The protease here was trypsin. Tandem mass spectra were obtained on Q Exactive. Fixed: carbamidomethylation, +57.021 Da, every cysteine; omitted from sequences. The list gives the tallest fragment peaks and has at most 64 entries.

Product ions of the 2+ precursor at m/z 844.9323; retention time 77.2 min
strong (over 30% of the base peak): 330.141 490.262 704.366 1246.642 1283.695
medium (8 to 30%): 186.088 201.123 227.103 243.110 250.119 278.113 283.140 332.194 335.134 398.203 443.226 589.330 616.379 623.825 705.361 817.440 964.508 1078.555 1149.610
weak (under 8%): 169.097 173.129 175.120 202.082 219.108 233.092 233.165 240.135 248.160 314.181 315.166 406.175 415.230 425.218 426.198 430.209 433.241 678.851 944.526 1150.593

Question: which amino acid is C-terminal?
Lysine (K)

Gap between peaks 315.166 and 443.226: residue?
Gap: 128.060 | Match: glutamine (Q) | Residue mass: 128.059

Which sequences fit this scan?
LSGGQPANFLDVGGGATK
Posterior probability: 0.99

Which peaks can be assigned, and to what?
169.097 (int. PA), 173.129 (a2), 186.088 (int. GQ), 201.123 (b2), 202.082 (int. SGG), 240.135 (b3-H2O), 243.110 (int. GGQ), 248.160 (y2), 283.140 (int. GQP), 315.166 (b4), 330.141 (int. SGGQ), 415.230 (y5-H2O), 425.218 (b5-H2O), 426.198 (b5-NH3), 430.209 (int. PANF), 433.241 (y5), 443.226 (b5), 490.262 (y6), 589.330 (y7), 623.825 (y13^2), 678.851 (y14-H2O^2), 704.366 (y8), 817.440 (y9), 964.508 (y10), 1078.555 (y11), 1246.642 (y13)

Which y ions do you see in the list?
y2, y5, y6, y7, y8, y9, y10, y11 and y13.

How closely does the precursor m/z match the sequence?
Referenced to the computed m/z of 844.9338, the error is -1.7 ppm.